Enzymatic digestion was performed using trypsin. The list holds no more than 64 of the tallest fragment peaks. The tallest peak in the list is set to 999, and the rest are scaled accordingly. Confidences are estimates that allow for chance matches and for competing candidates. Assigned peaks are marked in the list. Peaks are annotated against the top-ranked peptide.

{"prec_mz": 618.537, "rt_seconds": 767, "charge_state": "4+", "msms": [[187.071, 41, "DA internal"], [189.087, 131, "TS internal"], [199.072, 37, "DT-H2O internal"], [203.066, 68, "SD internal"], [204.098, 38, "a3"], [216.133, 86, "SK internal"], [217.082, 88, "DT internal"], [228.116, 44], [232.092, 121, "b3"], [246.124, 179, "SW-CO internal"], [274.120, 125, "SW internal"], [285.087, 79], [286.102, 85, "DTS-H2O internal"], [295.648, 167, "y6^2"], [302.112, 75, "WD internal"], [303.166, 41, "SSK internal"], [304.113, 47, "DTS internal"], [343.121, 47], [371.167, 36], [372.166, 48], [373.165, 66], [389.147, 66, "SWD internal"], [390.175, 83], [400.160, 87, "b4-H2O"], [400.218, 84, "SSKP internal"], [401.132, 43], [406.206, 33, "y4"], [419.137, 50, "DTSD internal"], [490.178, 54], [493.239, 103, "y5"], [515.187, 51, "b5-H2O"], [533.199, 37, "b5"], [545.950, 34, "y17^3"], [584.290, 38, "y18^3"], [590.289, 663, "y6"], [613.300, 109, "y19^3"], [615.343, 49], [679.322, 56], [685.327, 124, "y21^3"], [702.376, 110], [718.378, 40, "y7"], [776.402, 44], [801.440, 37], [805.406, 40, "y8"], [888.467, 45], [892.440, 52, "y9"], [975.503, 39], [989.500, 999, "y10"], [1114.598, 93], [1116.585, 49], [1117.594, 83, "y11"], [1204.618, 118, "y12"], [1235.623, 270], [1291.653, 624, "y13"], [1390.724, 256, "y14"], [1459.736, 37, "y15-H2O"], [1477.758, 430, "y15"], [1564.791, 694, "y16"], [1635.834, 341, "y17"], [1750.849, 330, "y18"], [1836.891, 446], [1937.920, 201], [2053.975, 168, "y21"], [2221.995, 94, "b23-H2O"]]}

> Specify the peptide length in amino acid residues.
25 residues in total.

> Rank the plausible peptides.
SGSWDTSDASSVSSKPSSKPSSSGR - secure, 99%

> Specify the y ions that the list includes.
y4, y5, y6, y7, y8, y9, y10, y11, y12, y13, y14, y15, y16, y17, y18, y19 and y21.

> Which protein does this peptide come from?
DUF6604 domain-containing protein (SMACR_00693, A0A8S8ZWS8), residues 40 to 64.

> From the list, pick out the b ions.
b3 and b5.